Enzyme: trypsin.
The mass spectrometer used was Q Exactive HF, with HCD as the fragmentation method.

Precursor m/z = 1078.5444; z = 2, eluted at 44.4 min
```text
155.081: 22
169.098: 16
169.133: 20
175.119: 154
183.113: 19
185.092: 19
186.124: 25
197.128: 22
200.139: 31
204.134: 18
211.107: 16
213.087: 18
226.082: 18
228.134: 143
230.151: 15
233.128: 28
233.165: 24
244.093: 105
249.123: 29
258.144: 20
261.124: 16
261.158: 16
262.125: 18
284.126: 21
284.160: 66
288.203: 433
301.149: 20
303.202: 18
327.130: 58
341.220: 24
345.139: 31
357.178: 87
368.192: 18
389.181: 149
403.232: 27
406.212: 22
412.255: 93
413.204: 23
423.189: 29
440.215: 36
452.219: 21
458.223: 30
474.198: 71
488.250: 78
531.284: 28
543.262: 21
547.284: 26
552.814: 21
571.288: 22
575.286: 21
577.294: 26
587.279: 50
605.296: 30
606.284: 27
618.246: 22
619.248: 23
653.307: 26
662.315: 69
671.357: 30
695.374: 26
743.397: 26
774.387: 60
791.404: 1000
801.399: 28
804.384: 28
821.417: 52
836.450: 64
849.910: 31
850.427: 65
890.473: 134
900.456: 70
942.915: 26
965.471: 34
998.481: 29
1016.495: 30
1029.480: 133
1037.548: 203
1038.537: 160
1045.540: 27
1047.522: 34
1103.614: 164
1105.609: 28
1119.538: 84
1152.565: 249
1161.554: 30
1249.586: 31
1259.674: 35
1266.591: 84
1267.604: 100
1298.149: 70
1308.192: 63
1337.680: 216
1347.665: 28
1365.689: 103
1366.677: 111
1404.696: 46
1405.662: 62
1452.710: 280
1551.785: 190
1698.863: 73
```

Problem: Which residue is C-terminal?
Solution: Arginine (R)

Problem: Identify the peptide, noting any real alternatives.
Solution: INETFVDK[Carbamidomethyl]DFVPYQDIR
Probability correct: 90%

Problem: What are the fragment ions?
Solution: 169.133 VP-CO internal; 175.119 y1; 197.128 VP internal; 200.139 a2; 211.107 b2-NH3; 226.082 NE-H2O internal; 228.134 b2; 233.128 PY-CO internal; 244.093 NE internal; 249.123 TF internal; 261.124 PY internal; 288.203 y2; 301.149 DK[Carbamidomethyl] internal; 327.130 NET-H2O internal; 345.139 NET internal; 357.178 b3; 389.181 PYQ internal; 403.232 y3; 440.215 b4-H2O; 458.223 b4; 488.250 VPYQ internal; 531.284 y4; 547.284 FVDK[Carbamidomethyl] internal; 577.294 a5; 587.279 b5-H2O; 605.296 b5; 774.387 y6-NH3; 791.404 y6; 804.384 b13-H2O(2+); 890.473 y7; 900.456 y14(2+); 1037.548 y8; 1119.538 b9; 1152.565 y9; 1249.586 b10-NH3; 1266.591 b10; 1267.604 b10+i; 1337.680 y10; 1347.665 b11-H2O; 1365.689 b11; 1452.710 y11; 1551.785 y12; 1698.863 y13

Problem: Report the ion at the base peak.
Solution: It is y6 at m/z 791.404: the last 6 residues (PYQDIR), charge 1+.

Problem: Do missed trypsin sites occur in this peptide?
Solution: No missed cleavages.